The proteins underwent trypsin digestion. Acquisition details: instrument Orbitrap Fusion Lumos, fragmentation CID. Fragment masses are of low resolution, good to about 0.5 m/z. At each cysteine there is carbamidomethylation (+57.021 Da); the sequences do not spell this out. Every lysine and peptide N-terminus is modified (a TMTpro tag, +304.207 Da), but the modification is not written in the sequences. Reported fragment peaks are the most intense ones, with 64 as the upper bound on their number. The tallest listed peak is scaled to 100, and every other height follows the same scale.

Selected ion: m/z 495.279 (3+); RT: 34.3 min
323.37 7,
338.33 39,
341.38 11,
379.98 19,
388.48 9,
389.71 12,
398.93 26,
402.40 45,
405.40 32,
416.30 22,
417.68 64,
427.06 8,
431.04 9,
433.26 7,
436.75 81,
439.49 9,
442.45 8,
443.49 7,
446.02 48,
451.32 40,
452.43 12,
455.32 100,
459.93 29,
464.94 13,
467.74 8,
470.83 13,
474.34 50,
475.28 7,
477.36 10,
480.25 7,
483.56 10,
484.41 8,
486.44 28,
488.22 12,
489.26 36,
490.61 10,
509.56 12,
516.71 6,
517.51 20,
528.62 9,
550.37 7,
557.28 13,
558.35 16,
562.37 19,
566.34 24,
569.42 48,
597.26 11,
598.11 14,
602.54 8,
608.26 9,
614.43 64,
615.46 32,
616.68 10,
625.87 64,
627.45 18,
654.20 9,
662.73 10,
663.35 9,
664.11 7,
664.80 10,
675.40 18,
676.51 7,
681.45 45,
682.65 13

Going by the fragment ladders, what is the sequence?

Given a precursor m/z of 495.279 and a charge of 3+, the neutral mass equals 1482.815 Da.

From the C-terminus, the y series, with water plus one proton (19.018) as its origin:
y1 451.32: +432.30 = K(+304.21)
y2 566.34: +115.02 = D
y3 681.45: +115.11 = D
From the end of the y ladder to the whole peptide (MH+): 802.37 = a stretch that the mass alone does not identify

Beginning at a proton (1.007), read the b ions from the N-terminus:
b1 433.26: +432.25 = Q with the terminal +304.21
b2 562.37: +129.11 = E
b3 675.40: +113.03 = L/I

Given the precursor mass, the b ion at 675.40 and the y ion at 681.45 break bonds that are 127.98 apart: Q

The matched peptide is QELQDDK, calculated mass 1482.818 Da. Telling L from I takes more than these masses.

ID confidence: 0.99
Ions assigned: y(1) = 451.32; y(2) = 566.34; y(3) = 681.45; y(4)++ = 405.40; b(1) = 433.26; b(2) = 562.37; b(3) = 675.40; b(4)++ = 402.40; b(5)++ = 459.93; y(3)-H2O = 663.35; b(6)++ or y(6)-H2O++ = 517.51; prec-H2O+++ = 489.26; y(1) iso1 = 452.43; b(3) iso1 = 676.51